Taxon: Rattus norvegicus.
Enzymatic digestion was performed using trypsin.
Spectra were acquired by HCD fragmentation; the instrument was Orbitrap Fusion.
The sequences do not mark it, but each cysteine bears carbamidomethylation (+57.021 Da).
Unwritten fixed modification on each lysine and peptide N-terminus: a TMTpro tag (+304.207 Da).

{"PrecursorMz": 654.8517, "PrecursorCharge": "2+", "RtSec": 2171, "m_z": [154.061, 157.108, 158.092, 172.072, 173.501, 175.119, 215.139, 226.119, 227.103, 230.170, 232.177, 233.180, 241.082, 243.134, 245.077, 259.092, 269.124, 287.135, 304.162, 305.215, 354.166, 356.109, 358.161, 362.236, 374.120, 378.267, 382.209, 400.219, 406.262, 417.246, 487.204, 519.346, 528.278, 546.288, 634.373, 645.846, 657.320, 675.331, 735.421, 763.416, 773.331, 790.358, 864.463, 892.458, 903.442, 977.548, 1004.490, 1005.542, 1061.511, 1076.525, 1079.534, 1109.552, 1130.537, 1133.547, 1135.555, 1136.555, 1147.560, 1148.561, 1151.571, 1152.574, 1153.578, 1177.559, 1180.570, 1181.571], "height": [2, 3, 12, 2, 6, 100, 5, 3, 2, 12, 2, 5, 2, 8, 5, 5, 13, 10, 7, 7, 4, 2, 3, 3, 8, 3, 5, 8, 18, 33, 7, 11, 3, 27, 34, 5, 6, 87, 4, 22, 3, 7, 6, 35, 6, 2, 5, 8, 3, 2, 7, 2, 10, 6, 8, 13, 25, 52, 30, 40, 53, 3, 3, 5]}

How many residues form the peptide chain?
Number of residues: 8.

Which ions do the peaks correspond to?
175.119 is y1 +R, 304.162 is y2 +E, 417.246 is y3 +L, 546.288 is y4 +E, 675.331 is y5 +E, 790.358 is y6 +D, 903.442 is y7 +I, 406.262 is b1 +T, 519.346 is b2 +I, 634.373 is b3 +D, 763.416 is b4 +E, 892.458 is b5 +E, 1005.542 is b6 +L, 157.108 is y1-18, 158.092 is y1-17, 287.135 is y2-17, 400.219 is y3-17, 528.278 is y4-18, 657.320 is y5-18, 773.331 is y6-17, 378.267 is a1, 735.421 is a4, 864.463 is a5, 977.548 is a6, 645.846 is p-18^2+, 215.139 is int(EL-28), 241.082 is int(EE-18), 243.134 is int(EL), 245.077 is int(DE), 259.092 is int(EE), 356.109 is int(DEE-18), 358.161 is int(IDE), 374.120 is int(DEE), 487.204 is int(IDEE), 305.215 is tag ion

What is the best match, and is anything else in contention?
#1 TIDEELER [confident]

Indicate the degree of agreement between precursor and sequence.
m/z (calc) = 654.8520; error = -0.4 ppm.

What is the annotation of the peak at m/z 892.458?
m/z: 892.458 | Ion: b5 | Description: the first 5 residues (TIDEE), charge 1+